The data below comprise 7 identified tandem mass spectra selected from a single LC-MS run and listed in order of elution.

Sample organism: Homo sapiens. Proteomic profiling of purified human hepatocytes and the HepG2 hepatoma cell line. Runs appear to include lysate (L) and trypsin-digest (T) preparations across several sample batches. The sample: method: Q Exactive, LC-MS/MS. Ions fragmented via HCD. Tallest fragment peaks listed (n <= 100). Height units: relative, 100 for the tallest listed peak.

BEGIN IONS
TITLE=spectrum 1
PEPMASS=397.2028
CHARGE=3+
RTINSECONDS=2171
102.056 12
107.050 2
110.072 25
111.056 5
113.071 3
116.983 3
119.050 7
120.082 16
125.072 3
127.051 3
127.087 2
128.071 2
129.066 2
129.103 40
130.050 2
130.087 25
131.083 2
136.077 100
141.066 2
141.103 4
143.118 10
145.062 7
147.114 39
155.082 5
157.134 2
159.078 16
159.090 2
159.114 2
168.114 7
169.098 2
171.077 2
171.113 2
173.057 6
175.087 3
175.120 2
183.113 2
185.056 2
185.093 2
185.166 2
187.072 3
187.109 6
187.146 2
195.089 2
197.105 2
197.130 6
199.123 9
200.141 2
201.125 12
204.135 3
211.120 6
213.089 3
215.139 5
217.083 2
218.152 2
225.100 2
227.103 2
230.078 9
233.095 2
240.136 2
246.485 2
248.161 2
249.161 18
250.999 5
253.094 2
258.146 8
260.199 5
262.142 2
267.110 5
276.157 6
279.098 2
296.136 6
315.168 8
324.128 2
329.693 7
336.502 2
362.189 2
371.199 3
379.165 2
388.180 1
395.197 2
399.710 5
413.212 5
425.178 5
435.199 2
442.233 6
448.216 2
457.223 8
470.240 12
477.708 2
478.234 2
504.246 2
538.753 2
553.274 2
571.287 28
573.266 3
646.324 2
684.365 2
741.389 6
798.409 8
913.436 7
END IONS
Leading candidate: IYN(deam)GGITGHEK 99%
Mods: deamidation on N3
Protein match: Arsenite methyltransferase (AS3MT, Q9HBK9)
Protein's organism: Homo sapiens
Fragment annotation:
m/z 147.114: y1
m/z 276.157: y2
m/z 413.212: y3
m/z 470.240: y4
m/z 571.287: y5
m/z 684.365: y6
m/z 741.389: y7
m/z 371.199: y7(2+)
m/z 798.409: y8
m/z 399.710: y8(2+)
m/z 913.436: y9
m/z 457.223: y9(2+)
m/z 538.753: y10(2+)
m/z 129.103: y1-H2O
m/z 130.087: y1-NH3
m/z 258.146: y2-H2O
m/z 395.197: y3-H2O
m/z 553.274: y5-H2O
m/z 362.189: y7-H2O(2+)
m/z 448.216: y9-H2O(2+)
m/z 249.161: a2
m/z 131.083: internal TG-CO
m/z 141.066: internal TG-H2O
m/z 143.118: internal GI-CO
m/z 145.062: internal N(deam)G-CO
m/z 159.078: internal TG
m/z 171.113: internal GI
m/z 173.057: internal N(deam)G
m/z 187.146: internal IT-CO
m/z 195.089: internal GH
m/z 197.130: internal IT-H2O
m/z 215.139: internal IT
m/z 230.078: internal N(deam)GG
m/z 267.110: internal HE
m/z 279.098: internal YN(deam)
m/z 296.136: internal TGH
m/z 324.128: internal GHE
m/z 425.178: internal TGHE
m/z 102.056: imm. E
m/z 110.072: imm. H
m/z 136.077: imm. Y

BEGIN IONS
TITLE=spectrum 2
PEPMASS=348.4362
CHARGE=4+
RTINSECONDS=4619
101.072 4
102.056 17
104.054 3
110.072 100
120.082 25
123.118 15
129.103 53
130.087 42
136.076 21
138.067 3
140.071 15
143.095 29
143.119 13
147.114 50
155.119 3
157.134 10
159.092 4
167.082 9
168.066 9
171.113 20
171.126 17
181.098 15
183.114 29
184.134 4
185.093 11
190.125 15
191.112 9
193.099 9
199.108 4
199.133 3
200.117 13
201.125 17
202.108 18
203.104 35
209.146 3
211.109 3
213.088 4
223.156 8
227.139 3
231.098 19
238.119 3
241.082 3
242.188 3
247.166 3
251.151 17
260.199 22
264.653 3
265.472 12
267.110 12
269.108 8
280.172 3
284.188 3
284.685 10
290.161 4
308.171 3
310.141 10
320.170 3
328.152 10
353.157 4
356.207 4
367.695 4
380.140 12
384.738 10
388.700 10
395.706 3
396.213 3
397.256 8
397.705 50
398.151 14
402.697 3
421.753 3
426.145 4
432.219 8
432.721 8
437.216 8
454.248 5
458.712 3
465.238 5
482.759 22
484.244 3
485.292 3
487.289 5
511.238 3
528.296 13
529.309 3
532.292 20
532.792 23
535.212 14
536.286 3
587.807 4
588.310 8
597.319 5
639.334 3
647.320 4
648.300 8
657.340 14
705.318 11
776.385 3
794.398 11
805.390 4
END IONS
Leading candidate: PTEVGLHEMHIK 99%
Mods: none
Protein match: Filamin-B (FLNB, O75369)
Protein's organism: Homo sapiens
Fragment annotation:
m/z 147.114: y1
m/z 260.199: y2
m/z 397.256: y3
m/z 199.133: y3(2+)
m/z 528.296: y4
m/z 264.653: y4(2+)
m/z 657.340: y5
m/z 794.398: y6
m/z 397.705: y6(2+)
m/z 265.472: y6(3+)
m/z 454.248: y7(2+)
m/z 482.759: y8(2+)
m/z 532.292: y9(2+)
m/z 199.108: b2
m/z 328.152: b3
m/z 484.244: b5
m/z 597.319: b6
m/z 367.695: b7(2+)
m/z 432.219: b8(2+)
m/z 129.103: y1-H2O
m/z 130.087: y1-NH3
m/z 242.188: y2-H2O
m/z 639.334: y5-H2O
m/z 320.170: y5-H2O(2+)
m/z 776.385: y6-H2O
m/z 388.700: y6-H2O(2+)
m/z 587.807: y10-H2O(2+)
m/z 181.098: b2-H2O
m/z 310.141: b3-H2O
m/z 171.113: a2
m/z 203.104: internal TE-CO
m/z 213.088: internal TE-H2O
m/z 223.156: internal LH-CO
m/z 231.098: internal TE
m/z 251.151: internal LH
m/z 267.110: internal HE
m/z 269.108: internal MH
m/z 308.171: internal GLH
m/z 380.140: internal HEM-H2O
m/z 398.151: internal HEM
m/z 437.216: internal GLHE
m/z 511.238: internal LHEM
m/z 535.212: internal HEMH
m/z 102.056: imm. E
m/z 104.054: imm. M
m/z 110.072: imm. H
m/z 432.721: b8(2+) isotope
m/z 532.792: y9(2+) isotope

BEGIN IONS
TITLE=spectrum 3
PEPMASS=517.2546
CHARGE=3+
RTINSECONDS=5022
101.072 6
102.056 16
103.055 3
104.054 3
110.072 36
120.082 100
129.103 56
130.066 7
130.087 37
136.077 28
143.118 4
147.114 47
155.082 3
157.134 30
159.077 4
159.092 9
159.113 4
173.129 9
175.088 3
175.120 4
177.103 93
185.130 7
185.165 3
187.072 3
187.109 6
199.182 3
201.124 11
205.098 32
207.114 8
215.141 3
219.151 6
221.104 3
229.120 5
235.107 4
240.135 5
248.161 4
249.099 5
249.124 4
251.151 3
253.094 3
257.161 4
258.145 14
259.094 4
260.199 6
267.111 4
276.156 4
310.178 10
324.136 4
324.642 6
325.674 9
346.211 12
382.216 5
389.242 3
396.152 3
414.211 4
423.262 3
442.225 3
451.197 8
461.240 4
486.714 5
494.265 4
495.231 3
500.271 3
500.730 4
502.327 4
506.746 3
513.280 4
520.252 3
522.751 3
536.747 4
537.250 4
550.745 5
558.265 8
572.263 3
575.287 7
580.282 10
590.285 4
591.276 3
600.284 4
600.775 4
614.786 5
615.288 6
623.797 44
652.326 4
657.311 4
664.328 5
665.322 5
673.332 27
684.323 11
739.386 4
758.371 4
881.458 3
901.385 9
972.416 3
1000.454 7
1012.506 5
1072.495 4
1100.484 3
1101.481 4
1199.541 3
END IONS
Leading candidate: GFVSFERHEDAQK 99%
Mods: none
Fragment annotation:
m/z 147.114: y1
m/z 346.211: y3
m/z 461.240: y4
m/z 590.285: y5
m/z 442.225: y7(2+)
m/z 506.746: y8(2+)
m/z 580.282: y9(2+)
m/z 623.797: y10(2+)
m/z 673.332: y11(2+)
m/z 205.098: b2
m/z 129.103: y1-H2O
m/z 130.087: y1-NH3
m/z 257.161: y2-H2O
m/z 258.145: y2-NH3
m/z 614.786: y10-H2O(2+)
m/z 615.288: y10-NH3(2+)
m/z 664.328: y11-H2O(2+)
m/z 1072.495: b9-NH3
m/z 536.747: b9-NH3(2+)
m/z 177.103: a2
m/z 159.077: internal DA-CO
m/z 159.113: internal VS-CO
m/z 187.072: internal DA
m/z 187.109: internal VS
m/z 207.114: internal SF-CO
m/z 235.107: internal SF
m/z 249.099: internal HE-H2O
m/z 267.111: internal HE
m/z 520.252: internal SFER
m/z 101.072: imm. Q
m/z 102.056: imm. E
m/z 110.072: imm. H
m/z 120.082: imm. F
m/z 537.250: b9-NH3(2+) isotope

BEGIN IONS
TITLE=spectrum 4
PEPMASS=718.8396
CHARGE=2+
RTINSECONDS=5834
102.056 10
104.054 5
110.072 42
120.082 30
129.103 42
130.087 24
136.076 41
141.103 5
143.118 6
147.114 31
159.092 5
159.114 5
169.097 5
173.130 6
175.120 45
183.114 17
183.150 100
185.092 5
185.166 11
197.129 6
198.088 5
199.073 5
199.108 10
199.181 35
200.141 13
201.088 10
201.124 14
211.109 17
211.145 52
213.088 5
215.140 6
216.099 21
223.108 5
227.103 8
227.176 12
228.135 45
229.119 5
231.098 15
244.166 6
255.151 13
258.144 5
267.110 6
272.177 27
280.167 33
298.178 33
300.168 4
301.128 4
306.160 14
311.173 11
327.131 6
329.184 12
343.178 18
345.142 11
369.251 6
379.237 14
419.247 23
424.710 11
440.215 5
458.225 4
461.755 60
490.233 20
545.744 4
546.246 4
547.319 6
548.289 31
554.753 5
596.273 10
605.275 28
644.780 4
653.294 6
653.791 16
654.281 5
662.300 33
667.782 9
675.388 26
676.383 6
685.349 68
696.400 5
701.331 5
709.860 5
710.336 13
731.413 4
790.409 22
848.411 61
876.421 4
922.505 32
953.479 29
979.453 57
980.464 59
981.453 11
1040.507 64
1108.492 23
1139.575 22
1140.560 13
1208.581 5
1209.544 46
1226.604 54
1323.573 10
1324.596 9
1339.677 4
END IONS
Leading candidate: INTEMYHEIMR 99%
Mods: none
Protein match: Enoyl-CoA delta isomerase 2 (ECI2, O75521)
Protein's organism: Homo sapiens
Fragment annotation:
m/z 175.120: y1
m/z 306.160: y2
m/z 419.247: y3
m/z 548.289: y4
m/z 685.349: y5
m/z 343.178: y5(2+)
m/z 848.411: y6
m/z 424.710: y6(2+)
m/z 979.453: y7
m/z 490.233: y7(2+)
m/z 1108.492: y8
m/z 554.753: y8(2+)
m/z 1209.544: y9
m/z 605.275: y9(2+)
m/z 662.300: y10(2+)
m/z 228.135: b2
m/z 329.184: b3
m/z 458.225: b4
m/z 545.744: y8-H2O(2+)
m/z 596.273: y9-H2O(2+)
m/z 653.294: y10-H2O(2+)
m/z 653.791: y10-NH3(2+)
m/z 211.109: b2-NH3
m/z 311.173: b3-H2O
m/z 440.215: b4-H2O
m/z 200.141: a2
m/z 327.131: internal NTE-H2O
m/z 345.142: internal NTE
m/z 102.056: imm. E
m/z 104.054: imm. M
m/z 110.072: imm. H
m/z 136.076: imm. Y
m/z 546.246: y8-H2O(2+) isotope
m/z 980.464: y7 isotope

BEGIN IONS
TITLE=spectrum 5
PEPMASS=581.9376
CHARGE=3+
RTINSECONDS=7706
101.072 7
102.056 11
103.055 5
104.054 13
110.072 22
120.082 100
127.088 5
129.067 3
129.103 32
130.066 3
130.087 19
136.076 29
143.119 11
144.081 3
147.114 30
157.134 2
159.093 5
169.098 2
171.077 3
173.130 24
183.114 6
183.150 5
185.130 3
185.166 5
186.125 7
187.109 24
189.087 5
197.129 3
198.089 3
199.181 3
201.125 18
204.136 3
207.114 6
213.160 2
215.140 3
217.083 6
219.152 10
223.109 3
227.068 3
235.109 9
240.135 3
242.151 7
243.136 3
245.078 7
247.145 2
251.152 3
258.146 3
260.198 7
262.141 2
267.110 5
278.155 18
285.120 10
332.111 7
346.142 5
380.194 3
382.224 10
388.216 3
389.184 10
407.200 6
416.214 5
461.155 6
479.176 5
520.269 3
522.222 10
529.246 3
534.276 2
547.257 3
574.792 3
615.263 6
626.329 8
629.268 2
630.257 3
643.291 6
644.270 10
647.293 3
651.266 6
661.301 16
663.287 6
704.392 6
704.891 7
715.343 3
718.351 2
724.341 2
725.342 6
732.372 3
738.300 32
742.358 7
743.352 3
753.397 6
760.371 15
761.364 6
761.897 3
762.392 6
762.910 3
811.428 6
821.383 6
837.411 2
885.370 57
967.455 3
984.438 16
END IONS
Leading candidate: LSGSAMNVVFSEDEMK 99%
Mods: none
Protein match: Carbamoyl-phosphate synthase [ammonia], mitochondrial (CPS1, P31327)
Protein's organism: Homo sapiens
Fragment annotation:
m/z 147.114: y1
m/z 278.155: y2
m/z 407.200: y3
m/z 522.222: y4
m/z 651.266: y5
m/z 738.300: y6
m/z 885.370: y7
m/z 984.438: y8
m/z 201.125: b2
m/z 258.146: b3
m/z 416.214: b5
m/z 547.257: b6
m/z 661.301: b7
m/z 760.371: b8
m/z 129.103: y1-H2O
m/z 130.087: y1-NH3
m/z 389.184: y3-H2O
m/z 183.114: b2-H2O
m/z 240.135: b3-H2O
m/z 529.246: b6-H2O
m/z 643.291: b7-H2O
m/z 644.270: b7-NH3
m/z 742.358: b8-H2O
m/z 173.130: a2
m/z 732.372: a8
m/z 189.087: internal SE-CO
m/z 207.114: internal FS-CO
m/z 217.083: internal SE
m/z 219.152: internal VF-CO
m/z 227.068: internal ED-H2O
m/z 235.109: internal FS
m/z 245.078: internal ED
m/z 247.145: internal VF
m/z 332.111: internal SED
m/z 461.155: internal SEDE
m/z 102.056: imm. E
m/z 104.054: imm. M
m/z 120.082: imm. F

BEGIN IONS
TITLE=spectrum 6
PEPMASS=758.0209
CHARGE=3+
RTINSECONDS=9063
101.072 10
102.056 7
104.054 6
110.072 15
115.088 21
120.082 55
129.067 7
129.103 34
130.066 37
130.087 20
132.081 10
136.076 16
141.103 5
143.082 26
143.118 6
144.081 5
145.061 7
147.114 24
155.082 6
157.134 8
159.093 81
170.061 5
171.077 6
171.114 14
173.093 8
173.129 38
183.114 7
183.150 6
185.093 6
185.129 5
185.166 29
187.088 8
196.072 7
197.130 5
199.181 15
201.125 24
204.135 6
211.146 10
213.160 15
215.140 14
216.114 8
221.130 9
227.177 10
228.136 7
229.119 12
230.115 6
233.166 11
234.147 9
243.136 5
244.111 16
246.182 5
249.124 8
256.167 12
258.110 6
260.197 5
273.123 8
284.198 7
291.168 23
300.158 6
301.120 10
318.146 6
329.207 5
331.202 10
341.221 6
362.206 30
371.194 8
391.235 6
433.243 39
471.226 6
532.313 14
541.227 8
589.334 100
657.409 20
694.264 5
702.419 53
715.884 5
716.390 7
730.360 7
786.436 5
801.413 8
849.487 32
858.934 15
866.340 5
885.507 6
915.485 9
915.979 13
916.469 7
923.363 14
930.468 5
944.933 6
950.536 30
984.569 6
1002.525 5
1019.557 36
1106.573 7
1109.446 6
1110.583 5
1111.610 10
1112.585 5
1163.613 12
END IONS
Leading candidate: (ac)-ALDC(cam)TTAGWGSC(cam)TFIGVAAGSK 99%
Mods: acetylation on the N-terminus, carbamidomethylation on C4 and carbamidomethylation on C12
Protein match: All-trans-retinol dehydrogenase [NAD(+)] ADH4 (ADH4, P08319)
Protein's organism: Homo sapiens
Fragment annotation:
m/z 147.114: y1
m/z 234.147: y2
m/z 291.168: y3
m/z 362.206: y4
m/z 433.243: y5
m/z 532.313: y6
m/z 589.334: y7
m/z 702.419: y8
m/z 849.487: y9
m/z 950.536: y10
m/z 129.103: y1-H2O
m/z 130.087: y1-NH3
m/z 173.093: y4-NH3(2+)
m/z 228.136: internal GVA
m/z 230.115: internal TAG
m/z 341.221: internal IGVA
m/z 120.082: imm. F
m/z 159.093: imm. W

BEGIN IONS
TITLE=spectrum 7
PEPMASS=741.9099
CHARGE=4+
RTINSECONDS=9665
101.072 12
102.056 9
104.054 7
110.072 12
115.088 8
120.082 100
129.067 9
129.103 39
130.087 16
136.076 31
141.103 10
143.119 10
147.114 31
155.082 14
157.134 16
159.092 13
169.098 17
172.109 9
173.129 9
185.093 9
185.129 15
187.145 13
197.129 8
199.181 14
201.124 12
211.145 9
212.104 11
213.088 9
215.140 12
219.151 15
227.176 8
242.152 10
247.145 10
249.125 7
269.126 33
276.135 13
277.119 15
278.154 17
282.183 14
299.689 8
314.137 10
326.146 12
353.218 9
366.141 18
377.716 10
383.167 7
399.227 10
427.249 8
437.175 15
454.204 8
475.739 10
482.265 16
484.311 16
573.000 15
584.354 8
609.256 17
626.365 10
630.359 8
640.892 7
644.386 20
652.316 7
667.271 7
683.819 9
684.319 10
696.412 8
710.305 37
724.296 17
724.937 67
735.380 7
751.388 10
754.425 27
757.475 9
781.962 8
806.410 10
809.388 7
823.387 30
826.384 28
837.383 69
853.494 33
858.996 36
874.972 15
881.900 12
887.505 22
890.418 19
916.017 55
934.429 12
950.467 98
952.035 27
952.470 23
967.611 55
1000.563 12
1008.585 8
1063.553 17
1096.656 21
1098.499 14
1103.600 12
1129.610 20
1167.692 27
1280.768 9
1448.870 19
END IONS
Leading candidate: KMEYDGILIAGGPGNPALAEPLIQNVRK 99%
Mods: none
Protein match: Carbamoyl-phosphate synthase [ammonia], mitochondrial (CPS1, P31327)
Protein's organism: Homo sapiens
Fragment annotation:
m/z 147.114: y1
m/z 644.386: y5
m/z 757.475: y6
m/z 967.611: y8
m/z 484.311: y8(2+)
m/z 1096.656: y9
m/z 1167.692: y10
m/z 584.354: y10(2+)
m/z 1280.768: y11
m/z 640.892: y11(2+)
m/z 1448.870: y13
m/z 724.937: y13(2+)
m/z 781.962: y14(2+)
m/z 858.996: y16(2+)
m/z 573.000: y16(3+)
m/z 887.505: y17(2+)
m/z 916.017: y18(2+)
m/z 667.271: b5
m/z 724.296: b6
m/z 837.383: b7
m/z 950.467: b8
m/z 475.739: b8(2+)
m/z 1063.553: b9
m/z 129.103: y1-H2O
m/z 130.087: y1-NH3
m/z 809.388: a7
m/z 212.104: internal GGP
m/z 242.152: internal IAG
m/z 269.126: internal PGN
m/z 282.183: internal PAL
m/z 326.146: internal GPGN
m/z 353.218: internal PALA
m/z 399.227: internal DGIL
m/z 482.265: internal PALAE
m/z 101.072: imm. Q
m/z 102.056: imm. E
m/z 104.054: imm. M
m/z 136.076: imm. Y